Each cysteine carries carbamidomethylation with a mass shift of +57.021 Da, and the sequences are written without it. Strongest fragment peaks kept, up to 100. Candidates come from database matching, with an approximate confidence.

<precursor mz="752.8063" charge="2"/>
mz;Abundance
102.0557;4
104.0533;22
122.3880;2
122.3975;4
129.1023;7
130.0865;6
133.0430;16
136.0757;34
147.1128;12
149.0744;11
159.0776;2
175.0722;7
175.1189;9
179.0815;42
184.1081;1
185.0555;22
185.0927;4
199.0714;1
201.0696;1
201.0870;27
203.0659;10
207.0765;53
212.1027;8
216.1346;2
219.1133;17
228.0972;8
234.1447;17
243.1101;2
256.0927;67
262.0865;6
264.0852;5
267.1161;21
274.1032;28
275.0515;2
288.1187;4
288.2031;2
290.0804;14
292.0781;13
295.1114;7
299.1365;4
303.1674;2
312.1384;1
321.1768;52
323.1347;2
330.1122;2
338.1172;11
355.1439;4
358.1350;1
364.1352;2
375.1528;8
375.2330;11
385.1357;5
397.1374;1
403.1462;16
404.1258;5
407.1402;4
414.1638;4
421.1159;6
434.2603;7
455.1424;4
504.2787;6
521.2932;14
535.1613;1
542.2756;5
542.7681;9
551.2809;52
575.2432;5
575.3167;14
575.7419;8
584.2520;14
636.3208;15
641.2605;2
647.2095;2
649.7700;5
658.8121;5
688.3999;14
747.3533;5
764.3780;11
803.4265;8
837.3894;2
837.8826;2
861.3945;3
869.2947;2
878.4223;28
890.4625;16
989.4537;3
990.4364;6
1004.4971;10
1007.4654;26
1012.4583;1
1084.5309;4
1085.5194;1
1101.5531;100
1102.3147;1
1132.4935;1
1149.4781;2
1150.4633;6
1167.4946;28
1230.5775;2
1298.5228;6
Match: (+43.01)-YMCENQDSISSK, probability 0.80
Measured neutral mass: 1503.598 Da
Assignments: immonium E (102.0557), immonium M (104.0533), y1-H2O (129.1023), y1-NH3 (130.0865), immonium C(cam) (133.0430), immonium Y (136.0757), y1 (147.1128), int. SS (175.0722), a1 (179.0815), int. DS-H2O (185.0555), int. DS (203.0659), b1 (207.0765), y2-H2O (216.1346), y2 (234.1447), int. NQ (243.1101), int. CE-CO (262.0865), int. MC-CO (264.0852), int. CE (290.0804), int. MC (292.0781), y3-H2O (303.1674), y3 (321.1768), b2 (338.1172), int. NQD (358.1350), int. CEN (404.1258), y4 (434.2603), y5 (521.2932), int. MCEN (535.1613), y10-H2O²⁺ (575.2432), y10-NH3²⁺ (575.7419), y10²⁺ (584.2520), y6 (636.3208), y11-NH3²⁺ (641.2605), y11²⁺ (649.7700), y7-NH3 (747.3533), y7 (764.3780), y8-NH3 (861.3945), b6 (869.2947), y8 (878.4223), y9-H2O (989.4537), y9-NH3 (990.4364), y9 (1007.4654), y10-H2O (1149.4781), y10-NH3 (1150.4633), y10 (1167.4946)

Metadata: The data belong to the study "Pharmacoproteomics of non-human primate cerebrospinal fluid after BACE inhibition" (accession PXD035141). The sample was sourced from Macaca mulatta. The sample: material: cerebrospinal fluid. Peptides were generated by digestion with trypsin. MS2 spectra: HCD, acquired on Q Exactive.